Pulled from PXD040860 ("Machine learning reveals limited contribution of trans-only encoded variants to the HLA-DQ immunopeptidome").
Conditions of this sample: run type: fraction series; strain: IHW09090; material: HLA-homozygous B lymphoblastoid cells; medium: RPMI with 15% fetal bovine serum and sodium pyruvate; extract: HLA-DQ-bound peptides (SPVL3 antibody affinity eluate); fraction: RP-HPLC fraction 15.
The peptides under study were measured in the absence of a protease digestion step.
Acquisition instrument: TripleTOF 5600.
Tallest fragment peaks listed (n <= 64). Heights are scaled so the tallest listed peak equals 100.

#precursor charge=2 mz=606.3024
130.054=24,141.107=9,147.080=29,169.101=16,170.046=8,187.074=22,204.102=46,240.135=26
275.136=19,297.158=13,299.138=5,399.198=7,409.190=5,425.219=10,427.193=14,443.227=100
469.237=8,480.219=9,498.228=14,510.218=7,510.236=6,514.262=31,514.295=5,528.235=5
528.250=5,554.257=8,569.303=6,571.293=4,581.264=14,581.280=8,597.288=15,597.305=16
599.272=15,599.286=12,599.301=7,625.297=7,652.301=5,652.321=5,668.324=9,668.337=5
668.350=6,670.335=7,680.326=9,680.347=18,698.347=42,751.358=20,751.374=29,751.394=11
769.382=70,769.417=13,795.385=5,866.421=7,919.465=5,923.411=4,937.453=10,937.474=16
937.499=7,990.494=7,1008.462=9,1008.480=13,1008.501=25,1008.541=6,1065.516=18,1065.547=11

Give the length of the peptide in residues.
Length: 15 residues.

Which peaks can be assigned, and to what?
147.080 [y1 +Q] | 204.102 [y2 +G] | 275.136 [y3 +A] | 443.227 [y5 +PA] | 514.262 [y6 +A] | 528.235 [b7] | 599.272 [b8 +A] | 698.347 [b9 +V] | 769.382 [b10 +A] | 866.421 [b11 +P] | 937.474 [b12 +A] | 1008.501 [b13 +A] | 1065.547 [b14 +G] | 130.054 [y1-NH3] | 187.074 [y2-NH3] | 795.385 [y10-NH3] | 510.236 [b7-H2O] | 581.264 [b8-H2O] | 680.326 [b9-H2O] | 751.374 [b10-H2O] | 919.465 [b12-H2O] | 990.494 [b13-H2O] | 597.305 [p-H2O²⁺] | 169.101 [internal-AP] | 240.135 [internal-APA] | 297.158 [internal-PAAG] | 299.138 [internal-PGGS] | 427.193 [internal-PGGSGA]

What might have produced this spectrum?
1. TPGGSGAAVAPAAGQ	near certain, 99%

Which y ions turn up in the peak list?
y1, y2, y3, y5 and y6.

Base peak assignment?
m/z 443.227: y5, the last 5 residues (PAAGQ), charge 1+.

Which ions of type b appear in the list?
b7, b8, b9, b10, b11, b12, b13 and b14.

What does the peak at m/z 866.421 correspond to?
m/z 866.421: b11, the first 11 residues (TPGGSGAAVAP), charge 1+.